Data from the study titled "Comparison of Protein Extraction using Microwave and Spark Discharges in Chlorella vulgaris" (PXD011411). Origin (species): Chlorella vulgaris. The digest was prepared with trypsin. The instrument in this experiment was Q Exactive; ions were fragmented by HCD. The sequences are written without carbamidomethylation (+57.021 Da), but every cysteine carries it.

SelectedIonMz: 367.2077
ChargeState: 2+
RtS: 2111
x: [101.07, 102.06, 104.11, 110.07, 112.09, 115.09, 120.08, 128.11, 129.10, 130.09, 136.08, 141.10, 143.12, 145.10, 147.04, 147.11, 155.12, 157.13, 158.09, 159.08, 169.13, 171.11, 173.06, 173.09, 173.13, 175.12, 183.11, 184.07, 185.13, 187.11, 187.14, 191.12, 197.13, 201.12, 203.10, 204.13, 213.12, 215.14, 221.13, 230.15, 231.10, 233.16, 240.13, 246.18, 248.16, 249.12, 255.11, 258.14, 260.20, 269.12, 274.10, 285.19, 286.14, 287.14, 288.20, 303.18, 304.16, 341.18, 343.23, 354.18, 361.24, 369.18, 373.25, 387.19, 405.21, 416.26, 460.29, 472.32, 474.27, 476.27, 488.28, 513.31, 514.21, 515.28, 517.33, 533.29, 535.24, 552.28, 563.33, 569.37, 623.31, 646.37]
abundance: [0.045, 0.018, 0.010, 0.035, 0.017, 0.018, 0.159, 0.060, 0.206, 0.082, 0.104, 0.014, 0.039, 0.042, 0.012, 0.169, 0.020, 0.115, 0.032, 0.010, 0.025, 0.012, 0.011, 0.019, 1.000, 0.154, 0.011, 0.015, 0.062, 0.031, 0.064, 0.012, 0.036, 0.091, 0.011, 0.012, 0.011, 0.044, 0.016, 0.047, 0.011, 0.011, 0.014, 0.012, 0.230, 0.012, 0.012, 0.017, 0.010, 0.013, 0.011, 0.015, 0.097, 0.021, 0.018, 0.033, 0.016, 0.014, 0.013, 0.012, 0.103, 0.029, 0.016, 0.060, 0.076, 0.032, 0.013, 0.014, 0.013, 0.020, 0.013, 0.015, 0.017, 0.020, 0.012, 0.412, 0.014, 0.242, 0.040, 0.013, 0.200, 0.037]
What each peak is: 129.10 (y_1-18), 130.09 (y_1-17), 143.12 (int. LG-28), 147.11 (y_1), 171.11 (int. LG), 173.06 (int. GD), 173.13 (a_2), 183.11 (b_2-18), 187.14 (int. LT-28), 197.13 (int. LT-18), 201.12 (b_2), 215.14 (int. LT), 230.15 (a_3), 240.13 (b_3-18), 248.16 (y_2), 258.14 (b_3), 286.14 (int. LGD), 343.23 (y_3-18), 361.24 (y_3), 387.19 (int. GDLT), 476.27 (y_4), 515.28 (y_5-18), 533.29 (y_5), 646.37 (y_6)
Top candidate: SLGDLTK, confident
PTMs: none
Elemental formula: C31H56N8O12
Error: -1.3 ppm
Matched intensity: 58%
Backbone bonds with an ion: 6 of 6
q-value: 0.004
Source protein: Protein disulfide-isomerase (D9Q98_003710, A0A9D4YZ20)
Protein positions: 472-478
Observed mass: 732.401 Da